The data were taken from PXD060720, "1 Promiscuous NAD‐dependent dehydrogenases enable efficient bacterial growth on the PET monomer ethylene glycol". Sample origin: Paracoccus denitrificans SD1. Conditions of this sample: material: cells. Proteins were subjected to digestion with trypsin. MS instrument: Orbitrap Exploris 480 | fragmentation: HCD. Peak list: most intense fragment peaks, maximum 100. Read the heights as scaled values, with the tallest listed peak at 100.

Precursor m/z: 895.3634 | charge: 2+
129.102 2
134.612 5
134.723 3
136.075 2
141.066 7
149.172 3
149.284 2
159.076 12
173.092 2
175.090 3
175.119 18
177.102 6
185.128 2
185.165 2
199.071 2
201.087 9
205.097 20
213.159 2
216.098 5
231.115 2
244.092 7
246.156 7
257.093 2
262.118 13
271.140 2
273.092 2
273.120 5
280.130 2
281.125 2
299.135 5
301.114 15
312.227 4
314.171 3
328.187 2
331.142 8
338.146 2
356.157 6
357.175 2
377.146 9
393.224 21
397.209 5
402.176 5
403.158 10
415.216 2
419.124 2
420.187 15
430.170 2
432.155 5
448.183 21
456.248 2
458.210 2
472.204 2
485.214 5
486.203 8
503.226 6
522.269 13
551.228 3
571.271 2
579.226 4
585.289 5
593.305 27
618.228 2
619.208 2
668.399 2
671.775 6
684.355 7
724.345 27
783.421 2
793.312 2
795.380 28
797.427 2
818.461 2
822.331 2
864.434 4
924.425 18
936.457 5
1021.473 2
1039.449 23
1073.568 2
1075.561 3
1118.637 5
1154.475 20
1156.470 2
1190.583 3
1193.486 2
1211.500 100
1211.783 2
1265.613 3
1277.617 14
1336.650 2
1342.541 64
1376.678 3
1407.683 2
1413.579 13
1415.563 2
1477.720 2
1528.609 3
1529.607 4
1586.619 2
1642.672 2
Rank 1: FGGN(+0.98)AMGDDEAMAEFAR
P(correct): 99%
PTMs: deamidation on N4 | Formula: C74H108N20O28S2 | Mass error: +2.2 ppm | Matched intensity: 69% | Protein match: Acetylglutamate kinase (argB, A1B0E7) | Precursor neutral mass: 1788.712 Da | Order not shown by the fragments: F1-G2
Marked peaks: 173.092 [internal EA-CO]; 175.119 [y1]; 177.102 [a2]; 201.087 [internal EA]; 205.097 [b2]; 244.092 [internal GN(+0.98)A]; 246.156 [y2]; 262.118 [b3]; 301.114 [internal GGN(+0.98)A]; 377.146 [b4]; 393.224 [y3]; 419.124 [internal MGDD]; 420.187 [a5]; 430.170 [b5-H2O]; 448.183 [b5]; 522.269 [y4]; 551.228 [a6]; 579.226 [b6]; 593.305 [y5]; 618.228 [b7-H2O]; 671.775 [y12++]; 724.345 [y6]; 793.312 [y15++]; 795.380 [y7]; 924.425 [y8]; 1039.449 [y9]; 1154.475 [y10]; 1193.486 [y11-H2O]; 1211.500 [y11]; 1342.541 [y12]; 1413.579 [y13]; 1528.609 [y14]; 1529.607 [y14 13C]